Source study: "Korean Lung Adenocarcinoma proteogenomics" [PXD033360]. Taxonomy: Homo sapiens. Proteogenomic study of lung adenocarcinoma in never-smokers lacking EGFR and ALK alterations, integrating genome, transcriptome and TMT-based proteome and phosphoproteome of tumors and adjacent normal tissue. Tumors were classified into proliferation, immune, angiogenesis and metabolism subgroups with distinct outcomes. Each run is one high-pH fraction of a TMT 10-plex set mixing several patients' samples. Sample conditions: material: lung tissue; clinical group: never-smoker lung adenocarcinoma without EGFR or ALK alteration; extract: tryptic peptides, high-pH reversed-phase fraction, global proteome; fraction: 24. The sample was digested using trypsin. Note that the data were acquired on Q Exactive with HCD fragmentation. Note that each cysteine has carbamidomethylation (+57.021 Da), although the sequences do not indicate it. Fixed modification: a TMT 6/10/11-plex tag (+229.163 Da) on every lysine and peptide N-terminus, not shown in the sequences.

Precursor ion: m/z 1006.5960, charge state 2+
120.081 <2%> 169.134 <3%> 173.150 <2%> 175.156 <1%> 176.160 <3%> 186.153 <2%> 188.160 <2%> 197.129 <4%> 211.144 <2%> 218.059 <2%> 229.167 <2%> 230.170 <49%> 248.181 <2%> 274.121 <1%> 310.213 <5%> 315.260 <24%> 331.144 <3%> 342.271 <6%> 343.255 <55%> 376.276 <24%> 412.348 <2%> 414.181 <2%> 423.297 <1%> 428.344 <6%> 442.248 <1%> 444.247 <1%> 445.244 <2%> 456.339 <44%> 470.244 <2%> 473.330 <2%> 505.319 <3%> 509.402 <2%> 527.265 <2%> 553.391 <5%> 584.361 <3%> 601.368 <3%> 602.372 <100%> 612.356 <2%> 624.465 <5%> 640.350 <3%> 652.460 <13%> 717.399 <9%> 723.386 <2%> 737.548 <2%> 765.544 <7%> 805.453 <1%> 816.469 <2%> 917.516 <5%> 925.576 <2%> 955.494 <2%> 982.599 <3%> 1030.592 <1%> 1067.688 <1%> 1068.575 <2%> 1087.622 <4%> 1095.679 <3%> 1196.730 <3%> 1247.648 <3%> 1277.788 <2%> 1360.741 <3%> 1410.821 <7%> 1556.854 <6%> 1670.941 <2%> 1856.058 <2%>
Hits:
  ILPVLCGLTVDPEK, probability 99%
Modifications: only the fixed ones
Formula: C86[13C]8H160N18[15N]2O25S
Calculated monoisotopic mass: 2011.1793 Da
Bonds covered: 13 of 13
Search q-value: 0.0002
From protein: N-terminal kinase-like protein (SCYL1, Q96KG9)
Protein positions: 507-520
Species: Homo sapiens
Neutral mass: 2011.177 Da
Annotated peaks:
| m/z | ion |
|---|---|
| 376.28 | y1 |
| 505.32 | y2 |
| 602.37 | y3 |
| 717.40 | y4 |
| 816.47 | y5 |
| 917.52 | y6 |
| 1030.59 | y7 |
| 1087.62 | y8 |
| 1247.65 | y9 |
| 1360.74 | y10 |
| 1556.85 | y12 |
| 343.26 | b1 |
| 456.34 | b2 |
| 553.39 | b3 |
| 652.46 | b4 |
| 765.54 | b5 |
| 925.58 | b6 |
| 982.60 | b7 |
| 1095.68 | b8 |
| 1196.73 | b9 |
| 1410.82 | b11 |
| 584.36 | y3-H2O |
| 1277.79 | b10-H2O |
| 315.26 | a1 |
| 428.34 | a2 |
| 624.47 | a4 |
| 737.55 | a5 |
| 1067.69 | a8 |
| 169.13 | internal PV-CO |
| 197.13 | internal PV |
| 211.14 | internal LP |
| 218.06 | internal CG |
| 274.12 | internal LC |
| 310.21 | internal LPV |
| 331.14 | internal LCG |
| 423.30 | internal LPVL |
| 470.24 | internal PVLC |
| 527.27 | internal PVLCG |
| 640.35 | internal PVLCGL |
| 230.17 | whole tag |